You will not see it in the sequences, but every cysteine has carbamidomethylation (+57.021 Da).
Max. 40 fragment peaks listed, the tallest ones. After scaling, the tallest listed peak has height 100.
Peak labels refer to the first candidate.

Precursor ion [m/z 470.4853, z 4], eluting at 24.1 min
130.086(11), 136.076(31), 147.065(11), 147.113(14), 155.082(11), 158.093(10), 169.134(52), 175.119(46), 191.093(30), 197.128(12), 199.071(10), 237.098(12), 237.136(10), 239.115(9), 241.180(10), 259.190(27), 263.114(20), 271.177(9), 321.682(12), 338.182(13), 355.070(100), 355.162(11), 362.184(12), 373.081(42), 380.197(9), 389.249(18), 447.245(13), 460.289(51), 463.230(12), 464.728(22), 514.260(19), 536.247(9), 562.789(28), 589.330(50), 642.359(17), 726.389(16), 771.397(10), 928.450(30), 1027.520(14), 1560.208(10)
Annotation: 158.093 (y1-NH3), 169.134 (int PV-CO), 175.119 (y1), 197.128 (int PV), 237.136 (int HV), 239.115 (int TH), 263.114 (b2-H2O), 271.177 (y2-NH3), 338.182 (int HVT), 362.184 (b3-H2O), 380.197 (b3), 389.249 (y3), 460.289 (y4), 463.230 (b4-H2O), 464.728 (y8²⁺), 514.260 (y9²⁺), 536.247 (int PVSDH), 562.789 (y10²⁺), 589.330 (y5), 726.389 (y6), 928.450 (y8), 1027.520 (y9)
ID: (ac)-THVTHHPVSDHEATLR
Confidence: very high, 99%
Other contenders: n/a
PTMs: acetylation on the N-terminus; Molecular formula: C80H123N27O26; Error: -0.6 ppm; Neutral mass: 1877.912 Da; Order taken from the database: T1-V3, T4-H6, S9-D10, T14-L15

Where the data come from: Organism: Homo sapiens. Conditions of this sample: clinical group: histologically normal; time: fetal; material: ovary; extract: SDS-PAGE gel protein fractionation; method: gel fractionation, LTQ Orbitrap Velos; fraction: 16. Ions fragmented via HCD.